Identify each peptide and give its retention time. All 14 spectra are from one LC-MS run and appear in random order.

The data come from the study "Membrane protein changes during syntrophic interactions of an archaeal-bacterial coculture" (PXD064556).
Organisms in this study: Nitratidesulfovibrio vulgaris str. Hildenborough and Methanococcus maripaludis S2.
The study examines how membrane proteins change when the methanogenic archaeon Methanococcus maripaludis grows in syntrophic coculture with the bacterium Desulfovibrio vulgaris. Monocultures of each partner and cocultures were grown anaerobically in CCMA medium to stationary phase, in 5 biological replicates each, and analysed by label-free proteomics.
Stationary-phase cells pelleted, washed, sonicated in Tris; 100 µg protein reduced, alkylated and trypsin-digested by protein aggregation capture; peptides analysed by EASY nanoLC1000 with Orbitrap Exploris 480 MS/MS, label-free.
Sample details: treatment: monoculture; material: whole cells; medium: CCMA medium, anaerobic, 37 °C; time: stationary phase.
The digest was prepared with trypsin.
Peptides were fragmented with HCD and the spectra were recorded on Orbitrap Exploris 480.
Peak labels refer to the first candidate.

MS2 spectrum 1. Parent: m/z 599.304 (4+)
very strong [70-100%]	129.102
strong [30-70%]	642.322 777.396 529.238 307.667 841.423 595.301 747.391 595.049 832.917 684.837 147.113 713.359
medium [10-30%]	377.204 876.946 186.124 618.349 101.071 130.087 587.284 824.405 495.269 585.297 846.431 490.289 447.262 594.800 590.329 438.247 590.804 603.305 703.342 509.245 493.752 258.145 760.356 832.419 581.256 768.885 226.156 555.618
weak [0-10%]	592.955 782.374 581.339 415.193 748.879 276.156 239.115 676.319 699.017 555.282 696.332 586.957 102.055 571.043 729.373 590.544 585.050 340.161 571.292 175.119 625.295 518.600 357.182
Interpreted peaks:
147.113 → y1 +K
276.156 → y2 +E
377.204 → y3 +T
490.289 → y4 +I
618.349 → y5 +Q
747.391 → y6 +E
438.247 → y7 2+ +K
495.269 → y8 2+ +N
603.305 → y10 2+ +SE
684.837 → y11 2+ +Y
748.879 → y12 2+ +K
777.396 → y13 2+ +G
518.600 → y13 3+
876.946 → y15 2+ +AQ
699.017 → y18 3+ +DNL
585.050 → y21 4+ +GGK
415.193 → b5
529.238 → b6 +N
642.322 → b7 +L
713.359 → b8 +A
357.182 → b8 2+
841.423 → b9 +Q
595.301 → b12 2+ +GKY
703.342 → b14 2+ +SE
760.356 → b15 2+ +N
824.405 → b16 2+ +K
592.955 → b17 3+ +E
129.102 → y1-H2O
130.087 → y1-NH3
258.145 → y2-H2O
729.373 → y6-H2O
676.319 → y11-NH3 2+
768.885 → y13-NH3 2+
832.419 → y14-H2O 2+
832.917 → y14-NH3 2+
625.295 → b7-NH3
696.332 → b8-NH3
594.800 → prec-H2O 4+
595.049 → prec-NH3 4+
186.124 → internal GK
101.071 → imm Q
102.055 → imm E
585.297 → y21 4+ 13C
Hits:
#1 GGGKDNLAQGKYSENKEQITEK (0.99)
Retention time: 10.0 min

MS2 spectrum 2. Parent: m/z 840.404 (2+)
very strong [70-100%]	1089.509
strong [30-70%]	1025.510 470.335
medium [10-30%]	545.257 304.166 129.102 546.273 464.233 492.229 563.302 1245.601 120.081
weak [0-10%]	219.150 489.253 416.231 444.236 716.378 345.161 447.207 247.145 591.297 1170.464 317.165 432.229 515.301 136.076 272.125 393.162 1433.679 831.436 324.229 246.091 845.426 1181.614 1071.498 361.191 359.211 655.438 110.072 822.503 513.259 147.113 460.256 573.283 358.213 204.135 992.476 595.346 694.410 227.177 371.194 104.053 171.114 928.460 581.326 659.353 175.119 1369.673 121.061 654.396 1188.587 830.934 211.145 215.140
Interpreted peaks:
147.113 → y1 +K
204.135 → y2 +G
432.229 → y4 +PM
489.253 → y5 +G
546.273 → y6 +G
659.353 → y7 +L
716.378 → y8 +G
845.426 → y9 +E
1089.509 → y11 +PM[Oxidation]
545.257 → y11 2+
1188.587 → y12 +V
1245.601 → y13 +G
247.145 → b2 +VF
304.166 → b3 +G
492.229 → b5 +MG
591.297 → b6 +V
129.102 → y1-H2O
317.165 → y3-H2O
928.460 → y10-CH4SO
1025.510 → y11-CH4SO
1071.498 → y11-H2O
513.259 → y11-CH4SO 2+
1369.673 → y15-CH4SO
573.283 → b6-H2O
219.150 → a2
464.233 → a5
563.302 → a6
171.114 → internal GL
246.091 → internal GMG
345.161 → internal GMGV
393.162 → internal FGMG
104.053 → imm M
120.081 → imm F
Hits:
#1 VFGMGVPM[Oxidation]EGLGGPMGK (0.99)
Retention time: 32.2 min

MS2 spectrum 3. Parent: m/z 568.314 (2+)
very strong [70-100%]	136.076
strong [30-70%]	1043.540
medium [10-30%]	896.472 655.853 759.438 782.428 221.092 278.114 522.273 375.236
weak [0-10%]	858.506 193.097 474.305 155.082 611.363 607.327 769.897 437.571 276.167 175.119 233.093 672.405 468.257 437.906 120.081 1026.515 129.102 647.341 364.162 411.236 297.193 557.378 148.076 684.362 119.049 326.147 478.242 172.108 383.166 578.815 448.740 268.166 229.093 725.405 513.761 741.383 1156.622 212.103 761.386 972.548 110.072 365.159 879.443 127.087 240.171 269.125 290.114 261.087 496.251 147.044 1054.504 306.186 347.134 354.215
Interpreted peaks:
175.119 → y1 +R
557.378 → y5
672.405 → y6 +D
759.438 → y7 +S
858.506 → y8 +V
972.548 → y9 +N
278.114 → b2 +YN
261.087 → b2-NH3
136.076 → imm Y
Hits:
#1 YNVSDAVLVR (0.99)
Retention time: 25.7 min

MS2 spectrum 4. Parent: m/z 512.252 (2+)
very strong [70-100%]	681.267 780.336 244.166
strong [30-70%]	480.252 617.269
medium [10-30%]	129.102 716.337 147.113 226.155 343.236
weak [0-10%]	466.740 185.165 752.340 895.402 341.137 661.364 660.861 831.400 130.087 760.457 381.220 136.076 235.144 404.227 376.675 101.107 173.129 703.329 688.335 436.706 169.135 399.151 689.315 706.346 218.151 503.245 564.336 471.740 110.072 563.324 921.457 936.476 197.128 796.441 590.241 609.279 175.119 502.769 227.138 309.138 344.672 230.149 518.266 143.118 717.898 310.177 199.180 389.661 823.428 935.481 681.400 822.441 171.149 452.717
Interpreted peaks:
147.113 → y1 +K
244.166 → y2 +P
343.236 → y3 +V
381.220 → y6 2+ +RFD
681.267 → b5
341.137 → b5 2+
780.336 → b6 +V
129.102 → y1-H2O
130.087 → y1-NH3
226.155 → y2-H2O
227.138 → y2-NH3
617.269 → b5-CH4SO
716.337 → b6-CH4SO
752.340 → a6
480.252 → prec-CH4SO 2+
503.245 → prec-H2O 2+
169.135 → internal VP-CO
197.128 → internal VP
101.107 → imm K
Hits:
#1 M[Oxidation]DRFDVPK (0.98)
Retention time: 13.9 min

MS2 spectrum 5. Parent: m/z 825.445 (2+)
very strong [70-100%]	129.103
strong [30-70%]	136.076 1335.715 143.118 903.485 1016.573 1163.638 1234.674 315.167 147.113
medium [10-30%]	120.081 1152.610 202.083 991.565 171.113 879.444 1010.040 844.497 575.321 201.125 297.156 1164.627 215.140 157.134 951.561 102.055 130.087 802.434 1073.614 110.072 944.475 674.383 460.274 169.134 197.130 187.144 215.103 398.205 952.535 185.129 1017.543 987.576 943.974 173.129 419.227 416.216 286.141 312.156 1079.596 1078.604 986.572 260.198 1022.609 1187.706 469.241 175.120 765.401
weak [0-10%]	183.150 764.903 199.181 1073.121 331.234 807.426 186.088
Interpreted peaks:
147.113 → y1 +K
331.234 → y3 +LA
460.274 → y4 +E
802.434 → y7 +NDI
903.485 → y8 +T
1016.573 → y9 +I
1163.638 → y10 +F
1234.674 → y11 +A
1335.715 → y12 +T
202.083 → b2 +NS
315.167 → b3 +I
416.216 → b4 +T
129.103 → y1-H2O
130.087 → y1-NH3
201.125 → y2-NH3
297.156 → b3-H2O
398.205 → b4-H2O
469.241 → b5-H2O
944.475 → b9-H2O
102.055 → imm E
120.081 → imm F
Hits:
#1 NSITAFITNDIELAK (0.99)
Probably mixed in: AVDGIDVSINEKEIFGLVGVSGAGK/3 at m/z 825.45, with b2 171.113, b3 286.141, y5 419.227, y8 674.383, y10 844.497, y11 991.565
Retention time: 42.7 min

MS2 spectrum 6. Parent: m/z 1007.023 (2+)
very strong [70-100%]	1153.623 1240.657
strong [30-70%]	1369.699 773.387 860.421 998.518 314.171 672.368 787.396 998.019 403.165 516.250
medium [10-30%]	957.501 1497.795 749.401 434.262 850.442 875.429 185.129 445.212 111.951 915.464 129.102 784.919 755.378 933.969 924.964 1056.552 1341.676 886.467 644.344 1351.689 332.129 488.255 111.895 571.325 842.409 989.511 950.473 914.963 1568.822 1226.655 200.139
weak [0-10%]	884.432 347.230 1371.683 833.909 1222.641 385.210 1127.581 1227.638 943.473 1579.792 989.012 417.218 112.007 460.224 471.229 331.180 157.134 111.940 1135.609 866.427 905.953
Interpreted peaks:
347.230 → y3 +TVK
434.262 → y4 +S
571.325 → y5 +H
672.368 → y6 +T
787.396 → y7 +D
886.467 → y8 +V
957.501 → y9 +A
1153.623 → y11 +PV
1240.657 → y12 +S
1369.699 → y13 +E
1497.795 → y14 +K
749.401 → y14 2+
1568.822 → y15 +A
784.919 → y15 2+
850.442 → y16 2+ +M
914.963 → y17 2+ +E
950.473 → y18 2+ +A
185.129 → b2 +IA
314.171 → b3 +E
445.212 → b4 +M
516.250 → b5 +A
644.344 → b6 +K
773.387 → b7 +E
860.421 → b8 +S
1056.552 → b10 +PV
1127.581 → b11 +A
1226.655 → b12 +V
1341.676 → b13 +D
1579.792 → b15 +TH
833.909 → b16 2+ +S
884.432 → b17 2+ +T
933.969 → b18 2+ +V
129.102 → y1-H2O
1135.609 → y11-H2O
1222.641 → y12-H2O
1351.689 → y13-H2O
905.953 → y17-H2O 2+
755.378 → b7-H2O
842.409 → b8-H2O
875.429 → b17-H2O 2+
924.964 → b18-H2O 2+
157.134 → a2
417.218 → a4
488.255 → a5
998.019 → prec-H2O 2+
998.518 → prec-NH3 2+
200.139 → internal AK
331.180 → internal MAK
332.129 → internal AEM
385.210 → internal VAVD
403.165 → internal AEMA
460.224 → internal EMAK
915.464 → y17 2+ 13C
Hits:
#1 IAEMAKESPVAVDTHSTVK (0.99)
Retention time: 15.4 min

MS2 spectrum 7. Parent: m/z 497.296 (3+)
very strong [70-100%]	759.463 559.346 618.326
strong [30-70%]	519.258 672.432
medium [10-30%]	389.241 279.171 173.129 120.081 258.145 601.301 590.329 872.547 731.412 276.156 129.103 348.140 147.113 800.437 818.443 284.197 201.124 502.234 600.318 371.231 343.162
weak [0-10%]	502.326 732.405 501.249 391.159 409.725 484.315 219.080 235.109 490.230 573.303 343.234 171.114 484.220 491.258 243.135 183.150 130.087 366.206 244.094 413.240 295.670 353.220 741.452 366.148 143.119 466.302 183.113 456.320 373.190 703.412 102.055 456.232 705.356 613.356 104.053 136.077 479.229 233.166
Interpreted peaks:
147.113 → y1 +K
276.156 → y2 +E
389.241 → y3 +L
502.326 → y4 +L
559.346 → y5 +G
672.432 → y6 +L
759.463 → y7 +S
872.547 → y8 +I
519.258 → b4
618.326 → b5 +V
731.412 → b6 +I
366.206 → b6 2+
818.443 → b7 +S
409.725 → b7 2+
129.103 → y1-H2O
130.087 → y1-NH3
258.145 → y2-H2O
371.231 → y3-H2O
484.315 → y4-H2O
741.452 → y7-H2O
373.190 → b3-NH3
501.249 → b4-H2O
502.234 → b4-NH3
600.318 → b5-H2O
601.301 → b5-NH3
800.437 → b7-H2O
590.329 → a5
703.412 → a6
143.119 → internal LG-CO
171.114 → internal LG
173.129 → internal IS-CO
183.113 → internal IS-H2O
201.124 → internal IS
243.135 → internal LE
244.094 → internal NE
284.197 → internal LGL
343.162 → internal NEV
391.159 → internal FNE
413.240 → internal GLLE
490.230 → internal FNEV
102.055 → imm E
120.081 → imm F
Hits:
#1 KFNEVISLGLLEK (0.99)
Retention time: 32.9 min

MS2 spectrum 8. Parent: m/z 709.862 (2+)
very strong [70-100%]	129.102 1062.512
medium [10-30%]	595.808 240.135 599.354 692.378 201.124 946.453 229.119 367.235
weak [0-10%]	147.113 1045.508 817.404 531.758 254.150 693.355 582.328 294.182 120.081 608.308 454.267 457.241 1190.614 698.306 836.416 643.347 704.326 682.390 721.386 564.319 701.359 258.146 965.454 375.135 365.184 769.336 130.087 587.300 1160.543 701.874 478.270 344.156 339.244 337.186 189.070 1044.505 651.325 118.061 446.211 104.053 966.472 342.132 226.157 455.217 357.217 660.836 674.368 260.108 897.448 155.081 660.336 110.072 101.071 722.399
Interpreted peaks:
147.113 → y1 +K
294.182 → y2 +F
608.308 → y5 +NEA
721.386 → y6 +I
836.416 → y7 +D
965.454 → y8 +E
1062.512 → y9 +P
531.758 → y9 2+
1190.614 → y10 +K
595.808 → y10 2+
229.119 → b2 +VE
357.217 → b3 +K
454.267 → b4 +P
129.102 → y1-H2O
130.087 → y1-NH3
1044.505 → y9-H2O
587.300 → y10-NH3 2+
651.325 → y11-H2O 2+
201.124 → a2
226.157 → internal KP
240.135 → internal EK-H2O
258.146 → internal EK
342.132 → internal PED
455.217 → internal PEDI
120.081 → imm F
Hits:
#1 VEKPEDINEAFK (0.99)
Probably mixed in: MGADVEINDDNVK/2 at m/z 710.33, with b2 189.070, b3 260.108, b4 375.135, y6 704.326, y7 817.404, y8 946.453, y10 1160.543
Retention time: 18.9 min

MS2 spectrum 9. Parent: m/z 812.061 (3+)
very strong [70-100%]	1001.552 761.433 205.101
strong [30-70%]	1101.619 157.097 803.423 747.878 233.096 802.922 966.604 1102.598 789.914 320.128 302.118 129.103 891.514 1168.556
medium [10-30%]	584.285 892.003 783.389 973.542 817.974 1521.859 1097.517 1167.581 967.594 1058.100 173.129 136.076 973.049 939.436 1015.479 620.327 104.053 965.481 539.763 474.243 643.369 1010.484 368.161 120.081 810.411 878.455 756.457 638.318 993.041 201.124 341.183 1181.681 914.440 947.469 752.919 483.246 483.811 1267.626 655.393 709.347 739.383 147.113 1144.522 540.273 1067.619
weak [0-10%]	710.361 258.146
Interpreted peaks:
147.113 → y1 +K
638.318 → y5
709.347 → y6 +A
810.411 → y7 +T
939.436 → y8 +E
1010.484 → y9 +A
1097.517 → y10 +S
1168.556 → y11 +A
1267.626 → y12 +V
878.455 → b7
965.481 → b8 +S
483.246 → b8 2+
1167.581 → b10 +MA
584.285 → b10 2+
1144.522 → b21 2+
129.103 → y1-H2O
258.146 → y2-NH3
947.469 → b8-H2O
474.243 → b8-H2O 2+
539.763 → b9-H2O 2+
104.053 → imm M
120.081 → imm F
136.076 → imm Y
Hits:
#1 NRYPFTVSMAVASAETAYEAQK (0.99)
Probably mixed in: TMSIGYFLPDKNTPIIWRGPK/3 at m/z 812.11, with b2 233.096, b3 320.128, y5 643.369, y6 756.457, y10 1181.681, y13 1521.859
Retention time: 36.4 min

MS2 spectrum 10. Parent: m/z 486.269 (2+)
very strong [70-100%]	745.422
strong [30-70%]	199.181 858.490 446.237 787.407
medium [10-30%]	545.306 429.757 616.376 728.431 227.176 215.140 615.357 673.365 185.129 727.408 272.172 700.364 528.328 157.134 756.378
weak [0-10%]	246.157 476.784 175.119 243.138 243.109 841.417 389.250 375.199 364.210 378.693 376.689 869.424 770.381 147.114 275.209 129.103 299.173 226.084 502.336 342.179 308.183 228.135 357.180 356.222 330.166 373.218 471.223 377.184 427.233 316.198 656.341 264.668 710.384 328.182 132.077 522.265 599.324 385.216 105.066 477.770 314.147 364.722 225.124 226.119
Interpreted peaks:
175.119 → y1 +R
246.157 → y2 +A
375.199 → y3 +E
446.237 → y4 +A
545.306 → y5 +V
673.365 → y6 +Q
787.407 → y7 +N
185.129 → b2 +IA
299.173 → b3 +N
427.233 → b4 +Q
656.341 → y6-NH3
328.182 → y6-H2O 2+
770.381 → y7-NH3
841.417 → y8-NH3
157.134 → a2
314.147 → internal ANQ
342.179 → internal NQV
Hits:
#1 IANQVAEAR (0.99)
Probably mixed in: IIENLNKK/2 at m/z 486.30, with y1 147.114, b2 227.176, y2 275.209, y3 389.250, y4 502.336, y5 616.376, y6 745.422
Retention time: 9.4 min

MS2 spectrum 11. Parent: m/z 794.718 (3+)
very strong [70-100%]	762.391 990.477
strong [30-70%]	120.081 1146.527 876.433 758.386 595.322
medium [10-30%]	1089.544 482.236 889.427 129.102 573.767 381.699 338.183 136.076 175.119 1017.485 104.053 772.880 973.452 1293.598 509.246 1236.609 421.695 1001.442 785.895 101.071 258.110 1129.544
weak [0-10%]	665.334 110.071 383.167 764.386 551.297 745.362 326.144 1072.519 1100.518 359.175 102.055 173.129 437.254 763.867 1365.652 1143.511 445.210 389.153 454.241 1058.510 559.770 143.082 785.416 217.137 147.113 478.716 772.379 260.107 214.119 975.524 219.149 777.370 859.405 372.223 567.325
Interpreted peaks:
175.119 → y1 +R
338.183 → y2 +Y
437.254 → y3 +V
551.297 → y4 +N
665.334 → y5 +N
762.391 → y6 +P
381.699 → y6 2+
876.433 → y7 +N
990.477 → y8 +N
1089.544 → y9 +V
1236.609 → y10 +F
1365.652 → y11 +E
326.144 → b3 +STH
383.167 → b4 +G
482.236 → b5 +V
595.322 → b6 +I
758.386 → b7 +Y
889.427 → b8 +M
1017.485 → b9 +Q
509.246 → b9 2+
1146.527 → b10 +E
573.767 → b10 2+
1293.598 → b11 +F
859.405 → b15 2+
973.452 → b17 2+ +NN
745.362 → y6-NH3
1072.519 → y9-NH3
454.241 → a5
567.325 → a6
214.119 → internal VN
258.110 → internal QE
260.107 → internal MQ
101.071 → imm Q
102.055 → imm E
104.053 → imm M
110.071 → imm H
120.081 → imm F
136.076 → imm Y
Hits:
#1 STHGVIYMQEFVNNPNNVYR (0.99)
Retention time: 30.1 min

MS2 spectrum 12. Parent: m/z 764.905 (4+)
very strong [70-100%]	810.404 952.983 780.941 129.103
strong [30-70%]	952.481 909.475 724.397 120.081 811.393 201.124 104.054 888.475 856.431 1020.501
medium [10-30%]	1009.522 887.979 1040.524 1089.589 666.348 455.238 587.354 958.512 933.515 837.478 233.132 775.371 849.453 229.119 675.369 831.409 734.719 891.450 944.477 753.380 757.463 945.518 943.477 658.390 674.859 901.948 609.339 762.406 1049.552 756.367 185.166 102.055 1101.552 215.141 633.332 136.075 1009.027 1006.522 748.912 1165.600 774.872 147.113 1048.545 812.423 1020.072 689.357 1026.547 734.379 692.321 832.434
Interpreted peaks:
147.113 → y1 +K
1089.589 → y9
609.339 → y10 2+ +K
674.859 → y11 2+ +M
724.397 → y12 2+ +V
780.941 → y13 2+ +I
837.478 → y14 2+ +L
945.518 → y16 2+ +DT
229.119 → b2 +DL
762.406 → b6
891.450 → b7 +E
1020.501 → b8 +E
692.321 → b11 2+ +FDT
129.103 → y1-H2O
666.348 → y11-NH3 2+
201.124 → a2
102.055 → imm E
104.054 → imm M
120.081 → imm F
136.075 → imm Y
Hits:
#1 DLEKYLEEFDTLIVMKTNDLEEKLK (0.99)
Retention time: 54.5 min

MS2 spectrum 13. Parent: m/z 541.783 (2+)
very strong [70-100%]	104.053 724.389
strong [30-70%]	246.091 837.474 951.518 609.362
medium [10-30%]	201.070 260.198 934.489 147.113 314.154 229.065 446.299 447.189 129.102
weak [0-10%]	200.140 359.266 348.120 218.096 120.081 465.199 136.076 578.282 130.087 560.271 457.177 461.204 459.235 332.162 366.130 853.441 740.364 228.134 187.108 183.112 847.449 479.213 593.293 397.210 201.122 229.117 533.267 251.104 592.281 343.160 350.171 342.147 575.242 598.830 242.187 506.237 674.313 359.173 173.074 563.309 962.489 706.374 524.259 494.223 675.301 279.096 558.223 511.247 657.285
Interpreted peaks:
147.113 → y1 +K
260.198 → y2 +L
359.266 → y3 +V
446.299 → y4 +S
609.362 → y5 +Y
724.389 → y6 +D
837.474 → y7 +I
951.518 → y8 +N
246.091 → b2 +MN
359.173 → b3 +I
129.102 → y1-H2O
130.087 → y1-NH3
242.187 → y2-H2O
706.374 → y6-H2O
934.489 → y8-NH3
229.065 → b2-NH3
342.147 → b3-NH3
457.177 → b4-NH3
218.096 → a2
533.267 → prec-NH3 2+
187.108 → internal SV
200.140 → internal NI-CO
201.122 → internal ID-CO
228.134 → internal NI
229.117 → internal ID
251.104 → internal YS
279.096 → internal DY
332.162 → internal YSV-H2O
343.160 → internal NID
348.120 → internal DYS-H2O
350.171 → internal YSV
366.130 → internal DYS
465.199 → internal DYSV
479.213 → internal IDYS
104.053 → imm M
136.076 → imm Y
Hits:
#1 MNIDYSVLK (0.99)
Retention time: 28.0 min

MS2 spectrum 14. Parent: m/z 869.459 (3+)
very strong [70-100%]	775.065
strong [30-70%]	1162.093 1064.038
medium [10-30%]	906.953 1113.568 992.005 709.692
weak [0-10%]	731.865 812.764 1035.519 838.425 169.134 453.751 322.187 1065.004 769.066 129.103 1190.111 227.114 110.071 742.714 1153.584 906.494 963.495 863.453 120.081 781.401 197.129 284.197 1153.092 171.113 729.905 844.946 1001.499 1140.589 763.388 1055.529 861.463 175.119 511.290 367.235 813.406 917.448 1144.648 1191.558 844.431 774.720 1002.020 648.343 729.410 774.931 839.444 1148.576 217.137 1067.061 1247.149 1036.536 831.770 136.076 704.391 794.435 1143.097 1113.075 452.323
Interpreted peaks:
175.119 → y1 +R
322.187 → y2 +F
906.494 → y6
453.751 → y6 2+
731.865 → y11 2+
781.401 → y12 2+ +V
838.425 → y13 2+ +N
906.953 → y14 2+ +H
963.495 → y15 2+ +I
992.005 → y16 2+ +G
1035.519 → y17 2+ +S
1064.038 → y18 2+ +G
1113.568 → y19 2+ +V
1162.093 → y20 2+ +P
775.065 → y20 3+
812.764 → y21 3+ +L
1247.149 → y22 2+ +G
831.770 → y22 3+
171.113 → b2 +LG
284.197 → b3 +L
1144.648 → b12
1143.097 → b21 2+
1153.092 → y20-H2O 2+
1153.584 → y20-NH3 2+
863.453 → prec-H2O 3+
169.134 → internal PV-CO
197.129 → internal PV
367.235 → internal GLPV
511.290 → internal PVGSGI
110.071 → imm H
120.081 → imm F
Hits:
#1 LGLPVGSGIHNVPSAWDWLREFR (0.99)
Retention time: 44.9 min